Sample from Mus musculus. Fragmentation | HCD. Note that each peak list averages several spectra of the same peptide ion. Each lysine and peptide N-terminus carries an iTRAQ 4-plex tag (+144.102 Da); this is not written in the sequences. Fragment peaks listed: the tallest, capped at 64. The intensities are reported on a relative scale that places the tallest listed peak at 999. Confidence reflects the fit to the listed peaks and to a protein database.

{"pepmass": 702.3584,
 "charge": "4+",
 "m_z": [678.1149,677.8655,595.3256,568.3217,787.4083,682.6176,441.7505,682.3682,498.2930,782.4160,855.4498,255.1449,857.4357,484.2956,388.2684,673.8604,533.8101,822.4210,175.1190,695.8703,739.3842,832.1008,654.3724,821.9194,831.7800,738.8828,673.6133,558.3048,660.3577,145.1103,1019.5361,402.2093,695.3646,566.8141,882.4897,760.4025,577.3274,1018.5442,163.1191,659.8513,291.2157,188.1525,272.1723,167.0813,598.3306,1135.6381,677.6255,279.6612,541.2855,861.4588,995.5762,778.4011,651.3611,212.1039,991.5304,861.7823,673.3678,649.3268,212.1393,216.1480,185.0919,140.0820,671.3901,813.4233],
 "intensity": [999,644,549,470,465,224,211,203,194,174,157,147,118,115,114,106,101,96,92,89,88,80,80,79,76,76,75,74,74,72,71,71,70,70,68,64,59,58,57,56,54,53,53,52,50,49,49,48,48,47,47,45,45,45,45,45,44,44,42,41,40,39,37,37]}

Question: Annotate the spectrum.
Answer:
175.1190 → y1 +R
272.1723 → y2 +P
598.3306 → y6
782.4160 → y8 +PS
566.8141 → y11++ +PPR
595.3256 → y12++ +G
659.8513 → y13++ +E
695.3646 → y14++ +A
738.8828 → y15++ +S
787.4083 → y16++ +P
216.1480 → b1 +A
402.2093 → b3 +AD
279.6612 → b4++ +R
671.3901 → b5 +L
882.4897 → b7 +PN
441.7505 → b7++
995.5762 → b8 +L
498.2930 → b8++
533.8101 → b9++ +A
255.1449 → y2-NH3
1018.5442 → y10-NH3
778.4011 → y16-H2O++
821.9194 → y17-H3PO4++
857.4357 → y18-H3PO4++
1019.5361 → y21-H3PO4++
541.2855 → b4-NH3
654.3724 → b5-NH3
1135.6381 → b10-H3PO4
568.3217 → b10-H3PO4++
660.3577 → b12-H3PO4++
760.4025 → b14-H3PO4++
188.1525 → a1
677.8655 → precursor-H3PO4++++
167.0813 → int(PS-H2O)
185.0919 → int(PS)
212.1039 → int(PN)
145.1103 → whole tag
678.1149 → precursor-H3PO4++++ iso1
695.8703 → y14++ iso1
739.3842 → y15++ iso1
822.4210 → y17-H3PO4++ iso1

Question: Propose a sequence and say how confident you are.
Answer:
1. AADRLPNLAS[Phospho]PSAEGPPRPSPGTAPR, probability 0.98

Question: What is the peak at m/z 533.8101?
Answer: The annotation at m/z 533.8101 is b9++, which stands for the first 9 residues (AADRLPNLA), charge 2+.

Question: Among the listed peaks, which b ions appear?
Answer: b1, b3, b4, b5, b7, b8 and b9.